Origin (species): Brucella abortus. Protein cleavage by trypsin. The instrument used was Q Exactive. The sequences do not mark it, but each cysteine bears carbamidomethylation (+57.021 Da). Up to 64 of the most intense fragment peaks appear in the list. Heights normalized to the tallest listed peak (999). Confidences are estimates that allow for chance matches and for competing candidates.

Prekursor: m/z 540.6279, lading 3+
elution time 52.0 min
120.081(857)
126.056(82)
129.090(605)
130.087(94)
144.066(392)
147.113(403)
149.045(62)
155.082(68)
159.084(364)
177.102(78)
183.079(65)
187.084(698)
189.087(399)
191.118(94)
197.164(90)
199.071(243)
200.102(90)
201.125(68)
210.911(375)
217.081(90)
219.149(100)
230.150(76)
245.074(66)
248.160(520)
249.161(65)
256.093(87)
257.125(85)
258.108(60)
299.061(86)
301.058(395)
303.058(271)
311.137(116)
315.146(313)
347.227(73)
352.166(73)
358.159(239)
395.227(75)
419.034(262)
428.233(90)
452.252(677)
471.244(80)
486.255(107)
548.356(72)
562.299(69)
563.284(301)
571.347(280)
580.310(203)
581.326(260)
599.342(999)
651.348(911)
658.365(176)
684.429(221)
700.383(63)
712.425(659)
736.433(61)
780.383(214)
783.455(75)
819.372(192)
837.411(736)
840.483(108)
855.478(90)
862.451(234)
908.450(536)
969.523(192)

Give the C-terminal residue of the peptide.
That is lysine (K).

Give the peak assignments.
120.081: immonium F
130.087: y1-NH3+
147.113: y1+
200.102: internal AQ
230.150: y2-H2O+
248.160: y2+
257.125: internal AQG
258.108: internal AGE
358.159: internal LDE
395.227: y3+
452.252: y4+
471.244: internal LDEL
486.255: b4+
562.299: y5-H2O+
563.284: y5-NH3+
571.347: a5+
580.310: y5+
581.326: b5-H2O+
599.342: b5+
651.348: y6+
684.429: a6+
712.425: b6+
780.383: y7+
783.455: b7+
837.411: y8+
840.483: b8+
908.450: y9+
969.523: b9+

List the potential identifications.
KLDELLAGEAQGFTK
Estimated confidence: near certain, 99%

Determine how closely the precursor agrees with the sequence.
Calculation gives m/z 540.6262, hence an error of +3.2 ppm.

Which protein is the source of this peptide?
Small ribosomal subunit protein uS2 (rpsB, Q57CX7), residues 118 to 132.